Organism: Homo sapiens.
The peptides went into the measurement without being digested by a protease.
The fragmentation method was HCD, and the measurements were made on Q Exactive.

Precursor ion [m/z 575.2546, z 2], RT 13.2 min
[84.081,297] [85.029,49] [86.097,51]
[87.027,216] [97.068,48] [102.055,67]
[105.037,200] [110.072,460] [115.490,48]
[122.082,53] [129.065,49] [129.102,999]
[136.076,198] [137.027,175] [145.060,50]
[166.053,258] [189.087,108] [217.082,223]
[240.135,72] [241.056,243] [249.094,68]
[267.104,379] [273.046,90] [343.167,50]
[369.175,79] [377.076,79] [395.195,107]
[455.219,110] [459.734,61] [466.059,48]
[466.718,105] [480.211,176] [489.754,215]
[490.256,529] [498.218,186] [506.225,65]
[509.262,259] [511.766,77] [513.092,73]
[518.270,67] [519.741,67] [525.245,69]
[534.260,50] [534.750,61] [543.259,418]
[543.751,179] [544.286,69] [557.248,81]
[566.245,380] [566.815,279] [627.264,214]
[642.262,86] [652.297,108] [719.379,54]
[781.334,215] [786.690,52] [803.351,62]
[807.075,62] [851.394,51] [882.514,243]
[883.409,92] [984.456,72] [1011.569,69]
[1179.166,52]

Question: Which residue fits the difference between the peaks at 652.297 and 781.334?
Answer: Spacing 129.037 -> glutamate (E), residue mass 129.043.

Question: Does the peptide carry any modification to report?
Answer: Yes, the peptide has cyclisation to pyroglutamate on the N-terminus and oxidation on M9.

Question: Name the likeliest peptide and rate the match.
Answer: (pyro)-QEKEEQKTM(ox)
Estimated probability: 0.90

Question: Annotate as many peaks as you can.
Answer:
immonium K-NH3	84.081
immonium E	102.055
y_1	166.053
y_2-H2O	249.094
y_2	267.104
b_3	369.175
y_3	395.195
y_7++	455.219
b_4-H2O	480.211
b_4	498.218
y_4-NH3	506.225
y_8++	519.741
prec-CH4SO++	543.259
prec-H2O++	566.245
b_5	627.264
y_5	652.297
y_6	781.334
b_7	883.409
b_8	984.456

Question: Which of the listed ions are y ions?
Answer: y1, y2, y3, y5, y6, y7 and y8.

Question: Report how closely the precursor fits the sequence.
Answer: Calculated m/z: 575.2583; error: -6.4 ppm.

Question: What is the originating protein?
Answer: Splicing factor 3B subunit 2 (SF3B2, Q13435), residues 541 to 549.